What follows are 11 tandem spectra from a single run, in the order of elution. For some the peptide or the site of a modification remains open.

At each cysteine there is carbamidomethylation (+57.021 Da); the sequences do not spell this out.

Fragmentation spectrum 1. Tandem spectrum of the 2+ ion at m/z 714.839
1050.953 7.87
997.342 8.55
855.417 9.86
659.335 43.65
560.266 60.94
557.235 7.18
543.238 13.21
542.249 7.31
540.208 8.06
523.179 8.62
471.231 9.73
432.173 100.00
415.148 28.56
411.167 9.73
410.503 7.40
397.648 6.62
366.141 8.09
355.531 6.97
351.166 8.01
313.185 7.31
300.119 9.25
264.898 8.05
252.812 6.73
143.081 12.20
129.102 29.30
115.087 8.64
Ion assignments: {"y4": 432.173, "y5": 560.266, "y6": 659.335, "b2": 143.081, "b6": 557.235, "y4-NH3": 415.148, "y5-NH3": 543.238, "y8-NH3": 855.417, "b5-NH3": 411.167, "b6-NH3": 540.208, "a2": 115.087, "int. PSD": 300.119, "int. NVV": 313.185}
Proposed peptides:
* AANGNENVVKPSDN: good, 90%
Modifications: none

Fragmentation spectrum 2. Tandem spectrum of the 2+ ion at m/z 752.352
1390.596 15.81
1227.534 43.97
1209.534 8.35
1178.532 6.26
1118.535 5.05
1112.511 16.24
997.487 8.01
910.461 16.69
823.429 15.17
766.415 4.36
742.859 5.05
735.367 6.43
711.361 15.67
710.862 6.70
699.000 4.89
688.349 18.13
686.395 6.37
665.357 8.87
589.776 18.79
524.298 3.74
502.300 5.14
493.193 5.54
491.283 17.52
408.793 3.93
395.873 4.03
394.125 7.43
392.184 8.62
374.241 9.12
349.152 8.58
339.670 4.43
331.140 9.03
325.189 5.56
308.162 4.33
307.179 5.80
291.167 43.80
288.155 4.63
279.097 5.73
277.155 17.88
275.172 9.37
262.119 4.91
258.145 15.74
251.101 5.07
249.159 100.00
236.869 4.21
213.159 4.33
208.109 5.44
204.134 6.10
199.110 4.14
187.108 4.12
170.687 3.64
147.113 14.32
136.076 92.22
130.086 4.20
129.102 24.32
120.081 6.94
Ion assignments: {"y1": 147.113, "y2": 275.172, "y3": 374.241, "y4": 502.300, "y5": 665.357, "y6": 766.415, "y7": 823.429, "y8": 910.461, "y9": 997.487, "y10": 1112.511, "y11": 1227.534, "y12": 1390.596, "b2": 277.155, "b3": 392.184, "y1-H2O": 129.102, "y1-NH3": 130.086, "y2-NH3": 258.145, "y11-H2O": 1209.534, "a2": 249.159, "int. YD-CO": 251.101, "int. YD": 279.097, "int. YDD": 394.125, "Imm-Y": 136.076}
Proposed peptides:
* IYDDSSGTYQVQK: firm, 99%
Modifications: none

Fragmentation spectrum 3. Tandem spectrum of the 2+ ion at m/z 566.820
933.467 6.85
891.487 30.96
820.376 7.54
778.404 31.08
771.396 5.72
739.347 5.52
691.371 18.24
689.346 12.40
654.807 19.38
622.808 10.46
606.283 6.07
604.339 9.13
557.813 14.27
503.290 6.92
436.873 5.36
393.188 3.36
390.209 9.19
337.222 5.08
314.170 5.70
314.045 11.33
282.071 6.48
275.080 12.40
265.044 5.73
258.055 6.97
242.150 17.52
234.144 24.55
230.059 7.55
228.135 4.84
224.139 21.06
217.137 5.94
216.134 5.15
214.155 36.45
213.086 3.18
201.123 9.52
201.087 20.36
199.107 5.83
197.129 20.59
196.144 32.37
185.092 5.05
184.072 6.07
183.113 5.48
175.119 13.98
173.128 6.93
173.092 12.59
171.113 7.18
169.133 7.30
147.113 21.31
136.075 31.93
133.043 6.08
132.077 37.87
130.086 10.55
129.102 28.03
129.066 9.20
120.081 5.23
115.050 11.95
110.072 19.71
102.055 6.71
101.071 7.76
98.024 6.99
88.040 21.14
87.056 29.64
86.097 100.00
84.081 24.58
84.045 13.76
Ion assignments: {"y1": 175.119, "y3": 390.209, "y4": 503.290, "y5": 604.339, "y6": 691.371, "y7": 778.404, "y8": 891.487, "b2": 242.150, "b2-H2O": 224.139, "b3-H2O": 337.222, "a1": 101.071, "a2": 214.155, "p-H2O++": 557.813, "Imm-Q-NH3": 84.045, "Imm-L/I": 86.097, "Imm-N": 87.056}
Proposed peptides:
* QILSSTLTNR: firm, 99%
Modifications: none

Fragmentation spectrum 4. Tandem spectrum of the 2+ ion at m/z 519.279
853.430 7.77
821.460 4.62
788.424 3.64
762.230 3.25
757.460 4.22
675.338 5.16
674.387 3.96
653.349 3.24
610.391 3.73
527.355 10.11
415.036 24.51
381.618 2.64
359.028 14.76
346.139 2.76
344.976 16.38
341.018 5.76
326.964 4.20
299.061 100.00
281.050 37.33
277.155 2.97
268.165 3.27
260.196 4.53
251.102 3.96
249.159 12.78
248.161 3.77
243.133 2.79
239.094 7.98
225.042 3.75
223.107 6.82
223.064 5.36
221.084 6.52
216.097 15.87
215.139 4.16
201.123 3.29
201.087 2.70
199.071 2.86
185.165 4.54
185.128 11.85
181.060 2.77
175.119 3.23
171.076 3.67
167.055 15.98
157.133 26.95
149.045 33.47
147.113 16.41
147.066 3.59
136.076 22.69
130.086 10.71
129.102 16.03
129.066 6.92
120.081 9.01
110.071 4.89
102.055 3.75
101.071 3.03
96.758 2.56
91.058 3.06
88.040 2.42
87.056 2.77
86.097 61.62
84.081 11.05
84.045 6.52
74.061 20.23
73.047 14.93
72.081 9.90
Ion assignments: {"y1": 147.113, "y2": 260.196, "y5": 527.355, "y6": 674.387, "y7": 821.460, "b2": 216.097, "y1-H2O": 129.102, "y1-NH3": 130.086, "y6-CH4SO": 610.391, "y7-CH4SO": 757.460, "b2-NH3": 199.071, "b3-NH3": 346.139, "a1": 74.061, "int. GPL": 268.165, "Imm-K-NH3": 84.081, "Imm-L/I": 86.097, "Imm-N": 87.056, "Imm-F": 120.081}
Proposed peptides:
* TNFM[+15.9949]GPLIK isolated at M+1: fair, 80%
* ALAEYLETK: speculative, 15%
More than one sequence is compatible with the scan.

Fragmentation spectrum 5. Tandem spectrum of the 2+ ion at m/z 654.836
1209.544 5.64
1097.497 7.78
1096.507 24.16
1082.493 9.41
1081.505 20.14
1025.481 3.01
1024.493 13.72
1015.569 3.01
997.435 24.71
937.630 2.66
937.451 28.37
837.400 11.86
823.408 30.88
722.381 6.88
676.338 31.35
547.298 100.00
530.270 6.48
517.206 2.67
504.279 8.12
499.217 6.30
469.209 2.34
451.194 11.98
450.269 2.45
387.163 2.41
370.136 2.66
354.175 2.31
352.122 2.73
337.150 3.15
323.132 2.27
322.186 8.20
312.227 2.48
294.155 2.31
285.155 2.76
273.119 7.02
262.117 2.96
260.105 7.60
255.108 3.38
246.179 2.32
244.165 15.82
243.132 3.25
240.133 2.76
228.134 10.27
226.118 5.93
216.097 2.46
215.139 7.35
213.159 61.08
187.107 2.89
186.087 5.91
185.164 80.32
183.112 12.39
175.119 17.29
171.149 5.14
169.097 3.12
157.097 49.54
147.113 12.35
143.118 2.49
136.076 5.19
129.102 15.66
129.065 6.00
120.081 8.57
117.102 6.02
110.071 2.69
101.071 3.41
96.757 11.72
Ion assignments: {"y1": 147.113, "y2": 246.179, "y4": 450.269, "y7": 722.381, "y8": 837.400, "y9": 997.435, "y9++": 499.217, "y10": 1096.507, "b2": 213.159, "b3": 312.227, "y1-H2O": 129.102, "a2": 185.164, "int. GTG": 216.097, "int. NGT-H2O": 255.108, "int. NGT": 273.119, "Imm-F": 120.081}
Proposed peptides:
* IVVCDNGTGFVK: firm, 99%
Modifications: only the fixed ones
Likely interfering peptide: VGAGSNFEPQFR, 2+, precursor 654.82. Ions: b2 157.097, y1 175.119, b3 228.134, b4 285.155, y2 322.186, y4 547.298, y5 676.338, y6 823.408, y7 937.451, y9 1081.505

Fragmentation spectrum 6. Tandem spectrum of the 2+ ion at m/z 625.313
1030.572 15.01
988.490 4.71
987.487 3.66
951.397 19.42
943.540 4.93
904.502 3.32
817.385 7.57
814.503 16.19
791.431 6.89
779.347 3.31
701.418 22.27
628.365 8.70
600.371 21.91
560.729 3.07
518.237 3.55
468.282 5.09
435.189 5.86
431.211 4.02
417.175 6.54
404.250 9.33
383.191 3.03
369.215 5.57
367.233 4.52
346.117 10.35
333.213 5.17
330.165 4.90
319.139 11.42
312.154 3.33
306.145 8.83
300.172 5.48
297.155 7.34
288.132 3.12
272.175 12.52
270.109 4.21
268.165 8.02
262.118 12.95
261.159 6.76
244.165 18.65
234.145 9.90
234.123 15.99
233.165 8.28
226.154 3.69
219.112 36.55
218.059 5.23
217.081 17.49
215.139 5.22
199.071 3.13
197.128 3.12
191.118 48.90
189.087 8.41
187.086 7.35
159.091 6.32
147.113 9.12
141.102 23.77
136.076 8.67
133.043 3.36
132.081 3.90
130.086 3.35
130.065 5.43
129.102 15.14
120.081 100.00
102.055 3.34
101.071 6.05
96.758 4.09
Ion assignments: {"y1": 147.113, "y6": 628.365, "y7": 791.431, "b2": 218.059, "b3": 346.117, "y1-H2O": 129.102, "y1-NH3": 130.086, "a1": 133.043, "Imm-Q": 101.071, "Imm-Y": 136.076}
Proposed peptides:
* CGQLYPDGLVK: fair, 80%
* anything else: speculative, 20%
Likely interfering peptide: FASEITPVAVSK, 2+, precursor 624.85. Ions: b2 219.112, y2 234.145, b3 306.145, y3 333.213, y4 404.250, b4 435.189, y6 600.371, y7 701.418, y8 814.503, y9 943.540, y10 1030.572

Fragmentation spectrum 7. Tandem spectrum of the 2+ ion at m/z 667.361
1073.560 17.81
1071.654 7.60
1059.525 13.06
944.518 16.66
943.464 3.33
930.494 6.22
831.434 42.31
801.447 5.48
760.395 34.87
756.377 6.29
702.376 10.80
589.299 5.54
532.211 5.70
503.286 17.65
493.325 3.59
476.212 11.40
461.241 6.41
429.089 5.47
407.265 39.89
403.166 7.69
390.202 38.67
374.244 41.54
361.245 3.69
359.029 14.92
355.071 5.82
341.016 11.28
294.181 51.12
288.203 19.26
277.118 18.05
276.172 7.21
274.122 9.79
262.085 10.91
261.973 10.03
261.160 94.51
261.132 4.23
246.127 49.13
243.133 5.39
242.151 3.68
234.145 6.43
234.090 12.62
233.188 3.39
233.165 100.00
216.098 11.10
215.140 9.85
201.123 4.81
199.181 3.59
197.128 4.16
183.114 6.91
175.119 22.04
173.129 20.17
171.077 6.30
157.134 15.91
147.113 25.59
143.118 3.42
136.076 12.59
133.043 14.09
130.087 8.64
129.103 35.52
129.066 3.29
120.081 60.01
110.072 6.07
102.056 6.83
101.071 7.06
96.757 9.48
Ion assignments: {"y1": 175.119, "y2": 288.203, "y7": 760.395, "y8": 831.434, "y9": 944.518, "y10": 1073.560, "b2": 261.160, "b3": 390.202, "b4": 503.286, "a2": 233.165, "int. AG": 129.066, "int. EI-CO": 215.140, "int. GGT": 216.098, "int. IAG": 242.151, "int. EI": 243.133, "int. FE": 277.118, "int. FEIA": 461.241, "Imm-Q": 101.071, "Imm-E": 102.056, "Imm-F": 120.081}
Proposed peptides:
* IFEIAGGTQEIR: firm, 99%
Modifications: none

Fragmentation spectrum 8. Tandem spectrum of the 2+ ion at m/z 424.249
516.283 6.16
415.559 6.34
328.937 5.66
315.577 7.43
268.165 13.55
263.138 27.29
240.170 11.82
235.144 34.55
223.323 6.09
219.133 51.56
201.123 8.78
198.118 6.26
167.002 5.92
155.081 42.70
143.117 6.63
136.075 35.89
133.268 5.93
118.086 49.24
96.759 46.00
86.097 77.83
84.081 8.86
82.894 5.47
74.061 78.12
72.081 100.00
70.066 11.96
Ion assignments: {"y1": 118.086, "y2": 219.133, "b2": 263.138, "b5": 516.283, "y2-H2O": 201.123, "a2": 235.144, "int. PG": 155.081, "int. PGI": 268.165, "Imm-P": 70.066, "Imm-V": 72.081, "Imm-T": 74.061, "Imm-L/I": 86.097, "Imm-Y": 136.075}
Proposed peptides:
* YVVPGITV: firm, 99%
Modifications: none

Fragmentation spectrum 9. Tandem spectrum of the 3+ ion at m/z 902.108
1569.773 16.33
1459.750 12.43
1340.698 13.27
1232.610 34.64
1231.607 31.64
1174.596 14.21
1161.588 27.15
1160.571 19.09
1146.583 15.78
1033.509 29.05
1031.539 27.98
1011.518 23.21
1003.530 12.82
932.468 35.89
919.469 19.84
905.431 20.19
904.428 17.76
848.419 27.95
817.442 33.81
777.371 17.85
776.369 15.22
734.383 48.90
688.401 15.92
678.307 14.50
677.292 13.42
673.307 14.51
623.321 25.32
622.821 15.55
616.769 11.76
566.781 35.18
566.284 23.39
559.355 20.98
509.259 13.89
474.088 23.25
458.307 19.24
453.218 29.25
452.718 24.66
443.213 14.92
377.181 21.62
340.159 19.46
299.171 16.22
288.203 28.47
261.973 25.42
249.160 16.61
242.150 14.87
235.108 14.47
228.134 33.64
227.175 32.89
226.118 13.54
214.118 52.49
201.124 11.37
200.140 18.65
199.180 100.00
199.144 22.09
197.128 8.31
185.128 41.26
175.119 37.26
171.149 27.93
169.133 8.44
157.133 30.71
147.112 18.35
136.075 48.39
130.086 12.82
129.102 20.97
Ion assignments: {"y1": 147.112, "y6": 734.383, "y7": 848.419, "y8": 919.469, "y9": 1033.509, "y10": 1146.583, "b2": 214.118, "b3": 377.181, "y1-H2O": 129.102, "y1-NH3": 130.086, "Imm-Y": 136.075}
Proposed peptides:
* VNYPQSNWDQLAAALNANPNQFTK: good, 90%
Modifications: none

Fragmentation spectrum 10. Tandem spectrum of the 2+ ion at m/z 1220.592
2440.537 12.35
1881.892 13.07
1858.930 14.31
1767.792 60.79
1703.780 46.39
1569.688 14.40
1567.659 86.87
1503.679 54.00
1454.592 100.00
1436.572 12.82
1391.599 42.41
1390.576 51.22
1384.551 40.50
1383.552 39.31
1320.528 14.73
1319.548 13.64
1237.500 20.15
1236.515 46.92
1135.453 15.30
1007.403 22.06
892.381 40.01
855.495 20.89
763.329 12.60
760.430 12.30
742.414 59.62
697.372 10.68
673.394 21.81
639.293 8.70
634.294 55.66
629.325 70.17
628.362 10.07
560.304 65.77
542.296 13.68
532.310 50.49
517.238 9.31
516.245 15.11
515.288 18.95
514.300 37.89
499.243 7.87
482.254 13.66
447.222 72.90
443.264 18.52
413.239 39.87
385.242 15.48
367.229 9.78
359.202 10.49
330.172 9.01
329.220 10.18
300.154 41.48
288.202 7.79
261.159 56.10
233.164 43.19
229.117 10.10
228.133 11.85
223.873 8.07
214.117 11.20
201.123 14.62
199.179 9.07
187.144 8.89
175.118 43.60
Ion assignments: {"y1": 175.118, "y2": 288.202, "y5": 634.294, "y6": 763.329, "y7": 892.381, "y8": 1007.403, "y9": 1135.453, "y10": 1236.515, "y11": 1383.552, "y12": 1454.592, "y13": 1567.659, "y15": 1767.792, "b2": 261.159, "b4": 447.222, "b5": 560.304, "b6": 673.394, "b7": 760.430, "y11-CH4SO": 1319.548, "y12-H2O": 1436.572, "y13-CH4SO": 1503.679, "y15-CH4SO": 1703.780, "b5-H2O": 542.296, "b7-H2O": 742.414, "b8-H2O": 855.495, "a2": 233.164, "a5": 532.310, "int. IS": 201.123, "int. DI": 229.117, "int. LAD": 300.154, "int. SILA": 385.242, "int. LADI": 413.239, "y11 isotope": 1384.551}
Proposed peptides:
* FLADIISILAM[+15.9949]TQDEEGECLR: firm, 99%
Modifications: oxidation on M11

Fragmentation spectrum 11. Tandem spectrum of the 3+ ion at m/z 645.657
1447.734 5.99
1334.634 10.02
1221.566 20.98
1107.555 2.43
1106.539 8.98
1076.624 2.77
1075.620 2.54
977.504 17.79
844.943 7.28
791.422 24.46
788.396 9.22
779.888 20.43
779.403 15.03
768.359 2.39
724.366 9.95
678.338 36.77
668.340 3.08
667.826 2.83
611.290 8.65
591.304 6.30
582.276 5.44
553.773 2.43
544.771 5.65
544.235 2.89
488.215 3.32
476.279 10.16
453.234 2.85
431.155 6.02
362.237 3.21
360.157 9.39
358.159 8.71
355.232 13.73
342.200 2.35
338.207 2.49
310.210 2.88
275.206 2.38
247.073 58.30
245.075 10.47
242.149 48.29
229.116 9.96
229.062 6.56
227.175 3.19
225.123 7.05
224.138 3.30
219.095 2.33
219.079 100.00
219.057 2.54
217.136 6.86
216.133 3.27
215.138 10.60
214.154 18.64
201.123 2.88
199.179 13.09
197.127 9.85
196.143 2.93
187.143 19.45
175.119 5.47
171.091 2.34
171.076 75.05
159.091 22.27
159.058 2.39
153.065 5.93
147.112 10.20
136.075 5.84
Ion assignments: {"y1": 147.112, "y2": 275.206, "y3": 362.237, "y4": 476.279, "y5": 591.304, "y6": 678.338, "y7": 791.422, "y8": 977.504, "y9": 1106.539, "y9++": 553.773, "y10": 1221.566, "y10++": 611.290, "y11++": 667.826, "y12": 1447.734, "y12++": 724.366, "y13++": 788.396, "y14++": 844.943, "b2": 247.073, "b3": 360.157, "b4": 488.215, "y9-H2O++": 544.771, "y13-H2O++": 779.403, "y13-NH3++": 779.888, "b2-H2O": 229.062, "a2": 219.079, "int. LI-CO": 199.179, "int. LS": 201.123, "int. IQ-CO": 214.154, "int. SK": 216.133, "int. LI": 227.175, "int. ID": 229.116, "int. IQ": 242.149, "int. DE": 245.075, "int. LID": 342.200, "int. IQL": 355.232, "int. IDE": 358.159, "int. DEW": 431.155, "int. IDEW": 544.235, "Imm-W": 159.091}
Proposed peptides:
* DMIQLIDEWLSDNSKK: firm, 99%
Modifications: none

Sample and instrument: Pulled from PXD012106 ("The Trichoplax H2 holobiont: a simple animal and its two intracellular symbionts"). Organism(s): Trichoplax sp. H2. The sample: material: whole animals. Digestion protease: trypsin. The fragmentation method was HCD, and the measurements were made on Q Exactive.